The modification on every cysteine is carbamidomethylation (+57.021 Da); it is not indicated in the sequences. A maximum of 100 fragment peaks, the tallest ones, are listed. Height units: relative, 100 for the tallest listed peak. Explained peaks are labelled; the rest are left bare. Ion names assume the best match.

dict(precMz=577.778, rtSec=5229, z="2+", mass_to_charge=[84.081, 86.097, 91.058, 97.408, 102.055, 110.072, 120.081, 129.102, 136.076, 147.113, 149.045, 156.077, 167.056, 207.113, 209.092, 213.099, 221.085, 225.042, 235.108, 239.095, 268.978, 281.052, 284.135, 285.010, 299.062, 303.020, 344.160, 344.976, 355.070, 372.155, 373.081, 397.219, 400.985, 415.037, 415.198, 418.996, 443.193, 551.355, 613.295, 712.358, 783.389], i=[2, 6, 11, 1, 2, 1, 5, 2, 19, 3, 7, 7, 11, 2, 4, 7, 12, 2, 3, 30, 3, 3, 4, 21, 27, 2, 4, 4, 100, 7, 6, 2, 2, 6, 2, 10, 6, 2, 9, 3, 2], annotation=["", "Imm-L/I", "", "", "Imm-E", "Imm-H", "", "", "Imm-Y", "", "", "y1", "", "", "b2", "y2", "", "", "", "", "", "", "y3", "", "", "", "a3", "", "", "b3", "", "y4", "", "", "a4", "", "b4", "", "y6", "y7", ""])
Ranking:
1. [-17.0265]-QPYAVSELAGH | firm
Elemental formula: C52H75N13O17
Monoisotopic mass: 1153.5404 Da
Explained intensity: 23%
Residues the ladder does not order: Q1-P2, S6-E7

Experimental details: Species sampled: Homo sapiens. Sample conditions: material: cord blood-derived erythroid cells; method: label-free, Q Exactive. The fragments were produced by HCD.